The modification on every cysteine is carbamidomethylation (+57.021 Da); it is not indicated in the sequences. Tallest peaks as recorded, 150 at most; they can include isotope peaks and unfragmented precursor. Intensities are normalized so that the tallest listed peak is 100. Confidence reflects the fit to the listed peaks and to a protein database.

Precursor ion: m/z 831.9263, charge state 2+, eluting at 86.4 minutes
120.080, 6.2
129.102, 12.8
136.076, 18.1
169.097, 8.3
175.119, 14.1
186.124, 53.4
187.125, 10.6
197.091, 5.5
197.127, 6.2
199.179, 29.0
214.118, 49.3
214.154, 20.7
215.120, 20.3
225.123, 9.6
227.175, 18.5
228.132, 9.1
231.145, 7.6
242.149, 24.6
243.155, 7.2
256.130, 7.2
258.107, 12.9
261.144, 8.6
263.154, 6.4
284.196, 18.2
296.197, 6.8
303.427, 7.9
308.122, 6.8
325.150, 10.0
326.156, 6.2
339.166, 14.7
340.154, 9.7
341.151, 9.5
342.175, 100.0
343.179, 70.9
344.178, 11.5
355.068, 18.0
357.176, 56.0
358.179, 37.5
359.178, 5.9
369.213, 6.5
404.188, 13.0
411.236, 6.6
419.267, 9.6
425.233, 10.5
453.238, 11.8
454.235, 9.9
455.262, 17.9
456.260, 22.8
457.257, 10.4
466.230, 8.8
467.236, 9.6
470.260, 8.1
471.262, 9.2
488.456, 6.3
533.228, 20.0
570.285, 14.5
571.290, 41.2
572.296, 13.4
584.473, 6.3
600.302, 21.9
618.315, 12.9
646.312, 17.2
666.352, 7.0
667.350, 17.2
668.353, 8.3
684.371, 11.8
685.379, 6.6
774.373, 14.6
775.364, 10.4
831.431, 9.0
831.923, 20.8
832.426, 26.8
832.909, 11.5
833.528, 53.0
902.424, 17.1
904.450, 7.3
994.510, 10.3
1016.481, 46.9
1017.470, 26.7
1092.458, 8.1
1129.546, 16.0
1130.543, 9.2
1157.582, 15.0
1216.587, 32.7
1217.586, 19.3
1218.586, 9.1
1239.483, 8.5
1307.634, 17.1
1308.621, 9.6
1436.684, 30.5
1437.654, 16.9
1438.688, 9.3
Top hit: LLGYSINQQIENDR (99%)
Formula: C71H115N21O25
Precursor error: +0.5 ppm
Matched intensity: 30%
Cleavages seen: 11 of 13
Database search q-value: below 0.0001
From protein: Global transcriptional regulator CodY (codY, A0ABM5LW92)
Observed mass: 1661.838 Da
Order not shown by the fragments: N12-D13
Interpreted peaks: immonium Y 136.076, y(1) 175.119, a(2) 199.179, b(2) 227.175, b(3) 284.196, internal GYS 308.122, internal IEN-18 339.166, internal IEN 357.176, y(3) 404.188, y(4) 533.228, y(5) 646.312, y(6) 774.373, precursor^2 831.923, precursor^2 M+1 832.426, y(7) 902.424, y(8) 1016.481, y(9) 1129.546, y(9) M+1 1130.543, y(10) 1216.587, y(10) M+1 1217.586, y(10) M+2 1218.586, y(12) 1436.684

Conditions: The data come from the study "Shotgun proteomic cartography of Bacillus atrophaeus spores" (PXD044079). The sample comes from Bacillus atrophaeus ATCC 9372. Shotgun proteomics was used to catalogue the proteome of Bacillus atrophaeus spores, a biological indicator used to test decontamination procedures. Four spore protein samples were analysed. Sample details: strain: ATCC 9372; material: spores; extract: SDS-PAGE single band, trypsin digest. enzyme=trypsin. The data come from Q Exactive HF.